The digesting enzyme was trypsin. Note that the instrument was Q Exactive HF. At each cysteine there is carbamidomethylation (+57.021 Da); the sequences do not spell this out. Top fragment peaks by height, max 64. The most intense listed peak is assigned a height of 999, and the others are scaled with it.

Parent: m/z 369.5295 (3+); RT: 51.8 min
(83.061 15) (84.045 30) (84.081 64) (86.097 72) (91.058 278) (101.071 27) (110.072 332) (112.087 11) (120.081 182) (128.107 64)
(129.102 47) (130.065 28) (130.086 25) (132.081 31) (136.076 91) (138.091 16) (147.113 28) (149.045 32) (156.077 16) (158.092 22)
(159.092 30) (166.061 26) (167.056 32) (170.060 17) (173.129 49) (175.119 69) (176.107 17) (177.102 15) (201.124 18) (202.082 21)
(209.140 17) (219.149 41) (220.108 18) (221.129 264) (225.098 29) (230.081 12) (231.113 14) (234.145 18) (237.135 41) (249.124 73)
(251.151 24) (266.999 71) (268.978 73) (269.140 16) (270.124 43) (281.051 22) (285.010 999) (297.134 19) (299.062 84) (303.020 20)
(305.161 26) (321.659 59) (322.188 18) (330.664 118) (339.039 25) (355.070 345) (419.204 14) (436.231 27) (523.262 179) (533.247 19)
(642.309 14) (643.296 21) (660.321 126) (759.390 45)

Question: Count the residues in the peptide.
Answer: 9 amino acid residues.

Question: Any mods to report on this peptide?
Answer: The answer is no.

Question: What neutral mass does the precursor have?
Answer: 1105.567 Da, the result of (m/z minus 1.00728) times 3.

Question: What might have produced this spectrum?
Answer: VTFVHSNFR (99%)

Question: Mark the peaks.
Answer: 110.072 immonium H; 112.087 immonium R-NH3; 120.081 immonium F; 158.092 y1-NH3; 173.129 a2; 175.119 y1; 201.124 b2; 305.161 y2-NH3; 321.659 y5-H2O 2+; 322.188 y2; 330.664 y5 2+; 419.204 y3-NH3; 436.231 y3; 523.262 y4; 642.309 y5-H2O; 643.296 y5-NH3; 660.321 y5; 759.390 y6

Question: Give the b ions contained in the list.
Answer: b2.

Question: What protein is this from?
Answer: Ribosomal RNA small subunit methyltransferase H (rsmH, P60485), residues 72 to 80.